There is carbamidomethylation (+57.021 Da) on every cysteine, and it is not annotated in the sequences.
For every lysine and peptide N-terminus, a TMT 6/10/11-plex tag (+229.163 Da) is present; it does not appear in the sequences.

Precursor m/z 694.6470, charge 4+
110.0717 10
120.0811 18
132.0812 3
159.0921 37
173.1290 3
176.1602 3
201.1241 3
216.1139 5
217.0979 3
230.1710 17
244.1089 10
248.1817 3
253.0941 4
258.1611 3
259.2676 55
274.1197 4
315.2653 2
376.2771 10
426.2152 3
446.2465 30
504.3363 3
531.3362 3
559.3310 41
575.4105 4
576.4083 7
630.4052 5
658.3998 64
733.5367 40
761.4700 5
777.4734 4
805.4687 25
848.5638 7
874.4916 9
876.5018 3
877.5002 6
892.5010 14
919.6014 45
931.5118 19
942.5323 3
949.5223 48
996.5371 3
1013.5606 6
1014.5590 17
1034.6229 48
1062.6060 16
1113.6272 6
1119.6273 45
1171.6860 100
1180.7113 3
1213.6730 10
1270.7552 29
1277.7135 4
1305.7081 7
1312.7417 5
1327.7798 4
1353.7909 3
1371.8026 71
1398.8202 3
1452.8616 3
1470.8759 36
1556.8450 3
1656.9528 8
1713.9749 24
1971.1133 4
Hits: {"TDIVFSGLGWVTVHDADKK": "very strong"}
PTMs: only the fixed ones; Chemical formula: C119[13C]12H206N27[15N]3O35; Precursor mass error: +0.5 ppm; From protein: Uncharacterized protein YqeH (yqeH, P54453); Position in protein: 330-348; Protein's organism: Bacillus subtilis; Measured neutral mass: 2774.559 Da
Labelled peaks:
1171.6860  y6
1371.8026  y8
658.3998  b4
949.5223  b7
1034.6229  y5
1119.6273  b9
919.6014  y4
559.3310  b3
733.5367  y2
159.0921  imm. W
1470.8759  y9
446.2465  b2
1270.7552  y7
805.4687  b5
1713.9749  y11
931.5118  b7-H2O
120.0811  imm. F
230.1710  cleaved tag
1062.6060  b8
892.5010  b6
244.1089  internal GW
110.0717  imm. H
376.2771  y1
874.4916  b6-H2O
1656.9528  y10
1305.7081  b10
848.5638  y3
630.4052  a4
216.1139  internal GW-CO
1277.7135  a10
777.4734  a5
253.0941  internal HD
1971.1133  y14
531.3362  a3
173.1290  internal VT-CO
1452.8616  y9-H2O
201.1241  internal VT
1353.7909  y8-H2O

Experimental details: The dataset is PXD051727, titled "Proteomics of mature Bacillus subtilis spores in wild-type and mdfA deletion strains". Taxon: Bacillus subtilis PY79. The sample: strain: PY79; material: mature spores; extract: high pH reversed-phase peptide fraction; fraction: 7. For digestion, trypsin was used. Instrument of acquisition: Orbitrap Fusion.